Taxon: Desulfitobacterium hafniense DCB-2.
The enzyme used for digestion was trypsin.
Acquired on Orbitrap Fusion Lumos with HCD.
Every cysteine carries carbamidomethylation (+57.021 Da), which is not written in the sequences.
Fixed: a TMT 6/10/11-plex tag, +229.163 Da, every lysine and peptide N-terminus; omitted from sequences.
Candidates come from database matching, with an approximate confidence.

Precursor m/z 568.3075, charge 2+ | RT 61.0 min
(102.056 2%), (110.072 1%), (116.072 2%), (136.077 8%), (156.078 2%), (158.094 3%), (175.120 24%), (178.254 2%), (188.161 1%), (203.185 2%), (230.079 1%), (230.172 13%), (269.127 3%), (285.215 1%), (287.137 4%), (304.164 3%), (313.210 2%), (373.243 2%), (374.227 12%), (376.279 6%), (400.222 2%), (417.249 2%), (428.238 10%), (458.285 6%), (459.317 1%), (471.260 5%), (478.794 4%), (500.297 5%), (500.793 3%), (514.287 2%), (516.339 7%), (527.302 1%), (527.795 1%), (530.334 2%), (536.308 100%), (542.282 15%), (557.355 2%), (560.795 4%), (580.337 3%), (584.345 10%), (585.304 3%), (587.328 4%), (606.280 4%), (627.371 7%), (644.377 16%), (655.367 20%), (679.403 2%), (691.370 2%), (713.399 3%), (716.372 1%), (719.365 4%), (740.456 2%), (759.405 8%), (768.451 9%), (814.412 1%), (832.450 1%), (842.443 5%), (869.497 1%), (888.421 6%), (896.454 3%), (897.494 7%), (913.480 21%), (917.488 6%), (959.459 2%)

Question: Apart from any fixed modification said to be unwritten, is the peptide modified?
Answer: Yes, it is modified: oxidation on M1.

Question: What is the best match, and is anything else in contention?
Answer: M(ox)DNLIER 0.99

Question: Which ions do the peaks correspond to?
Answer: 102.06: immonium E | 158.09: y1-NH3 | 175.12: y1 | 230.17: intact tag | 287.14: y2-NH3 | 304.16: y2 | 400.22: y3-NH3 | 417.25: y3 | 428.24: b2-CH4SO | 530.33: y4 | 536.31: parent-CH4SO++ | 542.28: b3-CH4SO | 606.28: b3 | 644.38: y5 | 655.37: b4-CH4SO | 691.37: a4 | 719.37: b4 | 759.41: y6 | 768.45: b5-CH4SO | 832.45: b5 | 897.49: b6-CH4SO

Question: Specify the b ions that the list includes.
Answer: b3, b4 and b5.

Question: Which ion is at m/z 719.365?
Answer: mz=719.365; ion=b4; description=the first 4 residues (MDNL), charge 1+